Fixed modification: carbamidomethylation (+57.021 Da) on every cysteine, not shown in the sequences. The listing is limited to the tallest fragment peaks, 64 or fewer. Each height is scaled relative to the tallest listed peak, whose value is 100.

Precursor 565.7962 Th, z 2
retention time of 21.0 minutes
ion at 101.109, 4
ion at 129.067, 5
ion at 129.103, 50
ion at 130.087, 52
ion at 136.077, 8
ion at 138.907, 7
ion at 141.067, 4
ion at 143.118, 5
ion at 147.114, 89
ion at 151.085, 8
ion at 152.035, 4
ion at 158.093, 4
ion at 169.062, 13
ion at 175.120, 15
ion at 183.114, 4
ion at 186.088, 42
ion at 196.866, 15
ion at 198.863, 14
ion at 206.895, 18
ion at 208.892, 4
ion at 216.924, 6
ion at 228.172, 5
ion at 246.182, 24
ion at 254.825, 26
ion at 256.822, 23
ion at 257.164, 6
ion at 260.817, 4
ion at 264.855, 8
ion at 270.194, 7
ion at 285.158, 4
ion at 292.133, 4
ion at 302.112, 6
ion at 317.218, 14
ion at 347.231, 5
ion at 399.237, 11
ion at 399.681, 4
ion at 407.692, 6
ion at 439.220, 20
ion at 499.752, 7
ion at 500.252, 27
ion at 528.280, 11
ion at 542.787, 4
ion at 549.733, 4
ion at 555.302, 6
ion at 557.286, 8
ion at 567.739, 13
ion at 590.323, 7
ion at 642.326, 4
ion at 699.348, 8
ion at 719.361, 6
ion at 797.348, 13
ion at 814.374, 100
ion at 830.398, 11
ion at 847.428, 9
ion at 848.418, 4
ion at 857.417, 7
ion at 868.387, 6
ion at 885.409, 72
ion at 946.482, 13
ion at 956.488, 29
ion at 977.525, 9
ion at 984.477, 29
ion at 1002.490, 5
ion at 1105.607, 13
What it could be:
  RLEENGDAVK (0.99)
Source protein: Proline dehydrogenase (PUT1, A0A1D8PNH4); Protein positions: 457-466; Protein's organism: Candida albicans; Measured neutral mass: 1129.578 Da
Peak identities:
- imm(K), 101.109
- y1-H2O, 129.103
- y1-NH3, 130.087
- y1, 147.114
- y2-H2O, 228.172
- y2, 246.182
- b2, 270.194
- y3, 317.218
- b3, 399.237
- b7++, 407.692
- b4, 528.280
- p-NH3++, 557.286
- b5, 642.326
- b6, 699.348
- b7-NH3, 797.348
- b7, 814.374
- a8, 857.417
- b8-NH3, 868.387
- b8, 885.409
- y9-H2O, 956.488
- b9, 984.477

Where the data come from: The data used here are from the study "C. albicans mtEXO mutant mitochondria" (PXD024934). The biological material was derived from Candida albicans. Recorded for this sample: material: isolated mitochondria; extract: FASP trypsin digest. Digest: trypsin. The instrument was LTQ Orbitrap Elite, and the fragmentation method was HCD.